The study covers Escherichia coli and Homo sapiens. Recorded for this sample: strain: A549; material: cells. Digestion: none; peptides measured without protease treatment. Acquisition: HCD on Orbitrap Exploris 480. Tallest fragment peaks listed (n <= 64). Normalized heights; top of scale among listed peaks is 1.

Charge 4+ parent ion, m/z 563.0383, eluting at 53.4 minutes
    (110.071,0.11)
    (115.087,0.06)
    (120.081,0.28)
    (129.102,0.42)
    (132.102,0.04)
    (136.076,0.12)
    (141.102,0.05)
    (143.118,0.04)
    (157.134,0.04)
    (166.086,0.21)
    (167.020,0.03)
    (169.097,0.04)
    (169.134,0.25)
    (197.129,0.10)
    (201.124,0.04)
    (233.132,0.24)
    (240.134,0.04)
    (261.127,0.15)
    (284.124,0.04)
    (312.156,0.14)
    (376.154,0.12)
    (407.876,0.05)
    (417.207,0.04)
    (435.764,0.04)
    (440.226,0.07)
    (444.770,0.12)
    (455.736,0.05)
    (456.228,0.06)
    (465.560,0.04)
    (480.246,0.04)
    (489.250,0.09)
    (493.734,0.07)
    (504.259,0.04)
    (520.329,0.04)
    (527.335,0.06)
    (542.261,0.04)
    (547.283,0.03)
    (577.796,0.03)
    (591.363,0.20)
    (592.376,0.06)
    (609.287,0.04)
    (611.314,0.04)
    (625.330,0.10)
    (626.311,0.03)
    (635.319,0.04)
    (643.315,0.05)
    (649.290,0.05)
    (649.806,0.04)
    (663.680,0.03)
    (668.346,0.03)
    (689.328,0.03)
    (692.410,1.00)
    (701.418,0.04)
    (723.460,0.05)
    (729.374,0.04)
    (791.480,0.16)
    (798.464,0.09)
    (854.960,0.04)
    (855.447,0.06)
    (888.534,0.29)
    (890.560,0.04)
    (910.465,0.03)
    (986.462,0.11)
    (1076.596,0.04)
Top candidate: M[+15.9949]LDPAEKDEKGMPVTARVVF (strong)
Mods: oxidation on M1
Precursor error: +0.4 ppm
Share of listed intensity explained: 56%
Bonds covered: 9 of 19
Protein's organism: Homo sapiens
Measured neutral mass: 2248.124 Da
Annotated peaks: 692.410 = y6; 888.534 = y8; 120.081 = imm. F; 233.132 = a2; 166.086 = y1; 591.363 = y5; 791.480 = y7; 261.127 = b2; 312.156 = b3-CH4SO; 444.770 = y8^2+; 376.154 = b3; 197.129 = b2-CH4SO; 625.330 = y17^3+; 141.102 = internal PA-CO; 520.329 = y4; 284.124 = internal DPA; 435.764 = y8-H2O^2+; 480.246 = b5-CH4SO; 609.287 = b6-CH4SO; 201.124 = internal VT; 1076.596 = y10; 169.097 = internal PA; 663.680 = y18^3+